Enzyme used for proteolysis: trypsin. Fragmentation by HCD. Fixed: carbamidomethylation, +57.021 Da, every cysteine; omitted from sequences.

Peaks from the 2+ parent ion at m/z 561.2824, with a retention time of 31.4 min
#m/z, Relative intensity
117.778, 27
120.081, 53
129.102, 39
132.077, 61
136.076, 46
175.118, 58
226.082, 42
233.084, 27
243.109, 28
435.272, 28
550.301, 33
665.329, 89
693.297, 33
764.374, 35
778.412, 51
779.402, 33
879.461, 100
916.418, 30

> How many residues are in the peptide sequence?
9 amino acid residues.

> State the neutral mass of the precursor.
Neutral mass: 1120.550 Da; formula: (m/z − 1.00728) × 2.

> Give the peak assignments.
m/z 175.118: y1 +R
m/z 435.272: y3 +FI
m/z 550.301: y4 +D
m/z 665.329: y5 +D
m/z 778.412: y6 +L
m/z 879.461: y7 +T
m/z 243.109: b2 +NQ
m/z 226.082: b2-17
m/z 120.081: imm. F

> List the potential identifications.
1. NQTLDDFIR (99%)